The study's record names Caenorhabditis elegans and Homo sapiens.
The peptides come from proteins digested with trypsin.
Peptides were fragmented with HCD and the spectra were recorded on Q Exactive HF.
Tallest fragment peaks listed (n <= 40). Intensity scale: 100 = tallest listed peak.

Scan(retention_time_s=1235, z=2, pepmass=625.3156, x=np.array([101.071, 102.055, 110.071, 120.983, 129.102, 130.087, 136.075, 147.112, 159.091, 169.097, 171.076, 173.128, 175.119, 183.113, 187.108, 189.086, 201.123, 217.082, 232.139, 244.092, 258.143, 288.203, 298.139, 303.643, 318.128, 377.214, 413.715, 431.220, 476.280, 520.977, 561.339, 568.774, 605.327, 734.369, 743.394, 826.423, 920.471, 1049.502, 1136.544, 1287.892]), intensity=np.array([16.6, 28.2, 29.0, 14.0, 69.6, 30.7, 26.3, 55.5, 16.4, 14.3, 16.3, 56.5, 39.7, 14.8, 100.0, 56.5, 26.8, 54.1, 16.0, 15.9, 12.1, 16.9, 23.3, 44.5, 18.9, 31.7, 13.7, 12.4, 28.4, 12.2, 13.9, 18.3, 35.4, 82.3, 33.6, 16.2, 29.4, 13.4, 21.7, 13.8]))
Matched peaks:
| m/z | ion |
|---|---|
| 175.119 | y1 +R |
| 377.214 | y3 +TT |
| 476.280 | y4 +V |
| 605.327 | y5 +E |
| 734.369 | y6 +E |
| 920.471 | y7 +K[Carboxymethyl] |
| 1049.502 | y8 +E |
| 1136.544 | y9 +S |
| 568.774 | y9++ |
| 201.123 | b2 +IS |
| 183.113 | b2-H2O |
| 173.128 | a2 |
| 102.055 | E immonium |
Plausible peptides:
  ISEK[Carboxymethyl]EEVTTR - more likely than not